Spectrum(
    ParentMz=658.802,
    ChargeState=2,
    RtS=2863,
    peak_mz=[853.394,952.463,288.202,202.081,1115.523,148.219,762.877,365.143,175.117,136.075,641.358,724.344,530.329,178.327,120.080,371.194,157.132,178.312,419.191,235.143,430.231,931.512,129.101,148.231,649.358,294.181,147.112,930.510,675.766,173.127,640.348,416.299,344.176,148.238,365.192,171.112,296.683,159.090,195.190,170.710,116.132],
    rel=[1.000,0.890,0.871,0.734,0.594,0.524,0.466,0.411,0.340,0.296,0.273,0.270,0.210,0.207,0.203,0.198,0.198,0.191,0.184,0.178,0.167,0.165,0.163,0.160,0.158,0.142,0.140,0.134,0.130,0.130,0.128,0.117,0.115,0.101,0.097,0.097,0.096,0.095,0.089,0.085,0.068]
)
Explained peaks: 147.112 y1, 294.181 y2, 724.344 y6, 853.394 y7, 952.463 y8, 1115.523 y9, 202.081 b2, 365.143 b3, 129.101 y1-18, 120.080 Imm-F, 136.075 Imm-Y
Top hit: SNYVEEDSVFK [0.99]
Mods: none
Molecular formula: C58H85N13O22
Bond coverage: 6 of 10
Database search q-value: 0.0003
Neutral mass: 1315.589 Da
Cleavage: one end was not made by the enzyme

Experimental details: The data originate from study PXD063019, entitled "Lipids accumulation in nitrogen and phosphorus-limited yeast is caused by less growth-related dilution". The study covers Yarrowia lipolytica and Rhodotorula toruloides. Sample details: strain: IFO0880; material: cells; method: label-free data-dependent acquisition, Orbitrap Fusion Lumos. The proteins had been digested by trypsin. Fragmentation = HCD.